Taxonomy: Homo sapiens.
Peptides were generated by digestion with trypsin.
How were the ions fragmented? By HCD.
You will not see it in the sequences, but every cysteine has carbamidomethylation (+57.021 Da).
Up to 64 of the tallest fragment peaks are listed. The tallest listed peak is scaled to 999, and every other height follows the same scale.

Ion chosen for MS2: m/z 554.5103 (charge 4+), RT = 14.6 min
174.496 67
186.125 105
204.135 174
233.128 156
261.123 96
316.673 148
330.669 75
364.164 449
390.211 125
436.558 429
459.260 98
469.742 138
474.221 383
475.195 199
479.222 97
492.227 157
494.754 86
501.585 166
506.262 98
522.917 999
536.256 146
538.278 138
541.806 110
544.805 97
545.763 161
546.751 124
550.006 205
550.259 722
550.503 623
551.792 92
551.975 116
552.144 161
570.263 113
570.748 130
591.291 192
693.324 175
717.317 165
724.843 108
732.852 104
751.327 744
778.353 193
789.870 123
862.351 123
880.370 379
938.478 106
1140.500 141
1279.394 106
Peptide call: HQRTHTGEKPYECVQCGK, 99%
Elemental formula: C91H143N31O30S2 | Calculated mass: 2214.0059 Da | Error: +2.8 ppm | Explained intensity: 51% | Backbone bonds with an ion: 10 of 17 | Organism: Homo sapiens | Measured neutral mass: 2214.012 Da | Stretches of unproven order: Q2-H5, T6-E8, P10-Y11, G17-K18
Explained peaks: y2 at 204.135 | y3 at 364.164 | y4 at 492.227 | y5 at 591.291 | y6 at 751.327 | y7 at 880.370 | y9 at 1140.500 | y9^2 at 570.748 | y13^2 at 778.353 | y17^3 at 693.324 | b5^2 at 330.669 | b8^2 at 474.221 | b9^2 at 538.278 | b12^2 at 732.852 | y2-H2O at 186.125 | y4-NH3 at 475.195 | y7-H2O at 862.351 | prec-H2O^4 at 550.006 | prec-NH3^4 at 550.259 | internal-PY-CO at 233.128 | internal-PY at 261.123